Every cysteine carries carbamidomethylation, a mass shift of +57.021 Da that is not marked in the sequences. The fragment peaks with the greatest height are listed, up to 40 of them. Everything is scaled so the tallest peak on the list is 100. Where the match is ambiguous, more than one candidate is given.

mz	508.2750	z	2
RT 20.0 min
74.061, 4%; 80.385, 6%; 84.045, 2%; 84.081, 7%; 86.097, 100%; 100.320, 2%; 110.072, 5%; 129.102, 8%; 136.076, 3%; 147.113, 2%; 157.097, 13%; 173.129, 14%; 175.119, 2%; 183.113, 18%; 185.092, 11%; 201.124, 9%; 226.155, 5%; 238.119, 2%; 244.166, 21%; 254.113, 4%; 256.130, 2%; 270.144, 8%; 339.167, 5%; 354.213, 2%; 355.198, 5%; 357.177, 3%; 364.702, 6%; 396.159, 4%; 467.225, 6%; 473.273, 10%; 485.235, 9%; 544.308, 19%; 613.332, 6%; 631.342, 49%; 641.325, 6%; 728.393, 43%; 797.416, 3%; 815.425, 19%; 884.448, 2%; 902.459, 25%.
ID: ISSPSATQPK [99%]
PTMs: none
Calculated monoisotopic mass: 1014.5346 Da
Mass error: +0.9 ppm
Intensity explained: 91%
Bonds covered: 8 of 9
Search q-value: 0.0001
Protein: Putative p30 dbc protein (G4VSY1)
Residues the ladder does not order: T7-Q8
Ions assigned: 147.113 y1; 244.166 y2; 473.273 y4; 544.308 y5; 631.342 y6; 728.393 y7; 364.702 y7 2+; 815.425 y8; 902.459 y9; 201.124 b2; 129.102 y1-H2O; 226.155 y2-H2O; 354.213 y3-H2O; 355.198 y3-NH3; 613.332 y6-H2O; 797.416 y8-H2O; 884.448 y9-H2O; 183.113 b2-H2O; 270.144 b3-H2O; 173.129 a2; 157.097 internal SP-CO; 185.092 internal SP; 238.119 internal PSA-H2O; 256.130 internal PSA; 357.177 internal PSAT; 485.235 internal PSATQ; 74.061 imm(T); 84.045 imm(Q-NH3); 84.081 imm(K-NH3); 86.097 imm(L/I)

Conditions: Origin (species): Schistosoma mansoni. Recorded for this sample: material: esophageal fragment; time: adult, 45 days after mouse infection. Protease for the digest: trypsin.